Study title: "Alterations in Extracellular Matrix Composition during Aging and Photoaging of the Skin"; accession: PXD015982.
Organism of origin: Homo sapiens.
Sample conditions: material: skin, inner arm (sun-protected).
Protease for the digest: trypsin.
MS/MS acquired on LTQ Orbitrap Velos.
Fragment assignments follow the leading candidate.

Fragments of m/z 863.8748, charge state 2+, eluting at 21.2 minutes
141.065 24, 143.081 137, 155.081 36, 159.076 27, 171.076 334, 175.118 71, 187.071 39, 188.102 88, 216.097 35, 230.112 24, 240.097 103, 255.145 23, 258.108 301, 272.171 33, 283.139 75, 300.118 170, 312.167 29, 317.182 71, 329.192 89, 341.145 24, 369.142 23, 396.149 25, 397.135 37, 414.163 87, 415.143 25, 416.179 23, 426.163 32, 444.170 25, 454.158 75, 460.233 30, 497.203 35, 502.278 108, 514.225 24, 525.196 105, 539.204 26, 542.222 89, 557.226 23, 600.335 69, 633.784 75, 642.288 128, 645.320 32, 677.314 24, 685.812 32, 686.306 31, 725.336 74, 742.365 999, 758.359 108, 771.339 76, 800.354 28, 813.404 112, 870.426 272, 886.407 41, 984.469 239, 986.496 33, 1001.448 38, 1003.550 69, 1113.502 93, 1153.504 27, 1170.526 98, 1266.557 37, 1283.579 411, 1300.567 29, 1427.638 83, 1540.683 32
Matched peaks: y_1 at 175.118, y_2 at 272.171, y_3 at 329.192, y_4 at 460.233, y_6 at 645.320, y_7 at 742.365, y_8 at 813.404, y_9 at 870.426, y_10 at 984.469, y_11 at 1113.502, y_12 at 1170.526, y_13 at 1283.579, y_13++ at 642.288, y_14++ at 685.812, y_15 at 1427.638, y_16 at 1540.683, b_2 at 187.071, b_3 at 300.118, b_5 at 444.170, b_6 at 557.226, y_2-NH3 at 255.145, y_3-NH3 at 312.167, y_7-NH3 at 725.336, y_12-NH3 at 1153.504, y_13-NH3 at 1266.557, y_13-NH3++ at 633.784, b_5-H2O at 426.163, b_6-H2O at 539.204, a_2 at 159.076, a_5 at 416.179, P(ox)G-CO internal at 143.081, PG internal at 155.081, P(ox)G internal at 171.076, P(ox)GS-H2O internal at 240.097, P(ox)GS internal at 258.108, PGQ internal at 283.139, P(ox)GEN internal at 414.163, P(ox)GENGA internal at 542.222
Peptide matches:
  GEP(ox)GSP(ox)GENGAPGQMGPR (fairly confident)
Molecular formula: C68H107N23O28S | Explained intensity: 78% | Cleavages seen: 15 of 17 | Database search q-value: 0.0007 | Residues whose order the peaks leave open: G1-E2, G13-Q14